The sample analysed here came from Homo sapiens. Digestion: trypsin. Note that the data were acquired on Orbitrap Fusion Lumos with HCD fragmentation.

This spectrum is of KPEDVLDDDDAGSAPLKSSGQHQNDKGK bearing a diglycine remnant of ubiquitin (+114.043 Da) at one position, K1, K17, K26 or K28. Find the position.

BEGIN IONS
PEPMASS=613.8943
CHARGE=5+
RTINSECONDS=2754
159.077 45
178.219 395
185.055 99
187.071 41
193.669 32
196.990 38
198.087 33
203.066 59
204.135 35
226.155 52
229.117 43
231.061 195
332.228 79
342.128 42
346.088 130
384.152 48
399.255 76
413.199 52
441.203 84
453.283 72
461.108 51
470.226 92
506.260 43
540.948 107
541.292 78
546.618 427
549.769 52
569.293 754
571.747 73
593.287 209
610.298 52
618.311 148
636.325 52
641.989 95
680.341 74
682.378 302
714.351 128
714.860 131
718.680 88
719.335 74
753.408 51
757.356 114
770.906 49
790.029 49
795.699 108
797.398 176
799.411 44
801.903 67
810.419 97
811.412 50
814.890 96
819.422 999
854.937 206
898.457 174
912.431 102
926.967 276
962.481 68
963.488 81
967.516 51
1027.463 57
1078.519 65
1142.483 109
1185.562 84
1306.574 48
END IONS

The site is K17, and the peptide is written KPEDVLDDDDAGSAPLK[GG]SSGQHQNDKGK. The ions y3 at 332.228, y11++ at 593.287 and y11 at 1185.562 fit K17 and not K26. Checked against y3 at 332.228, y11++ at 593.287 and y11 at 1185.562: K17 fits, no fit for K28. The site that agrees with y14+++ at 546.618, b5 at 569.293 and y14++ at 819.422 is K17 and not K1.

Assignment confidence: 99%
Peak labels: 159.077 = int SA, 187.071 = int DA, 203.066 = int DD-CO, 204.135 = y2, 226.155 = b2, 229.117 = int LD, 231.061 = int DD, 332.228 = y3, 342.128 = int PED, 346.088 = int DDD, 453.283 = int PLK[GG], 470.226 = b4, 506.260 = y9++, 546.618 = y14+++, 549.769 = y10++, 569.293 = b5, 571.747 = b10++, 593.287 = y11++, 610.298 = parent-H2O^5, 618.311 = y17+++, 641.989 = y18+++, 680.341 = y19+++, 682.378 = b6, 714.351 = y12++, 714.860 = y12++ 13C, 718.680 = y20+++, 770.906 = y13++, 797.398 = b7, 810.419 = y14-H2O++, 819.422 = y14++, 854.937 = y15++, 898.457 = y16++, 912.431 = b8, 926.967 = y17++, 962.481 = y18++, 1027.463 = b9, 1142.483 = b10, 1185.562 = y11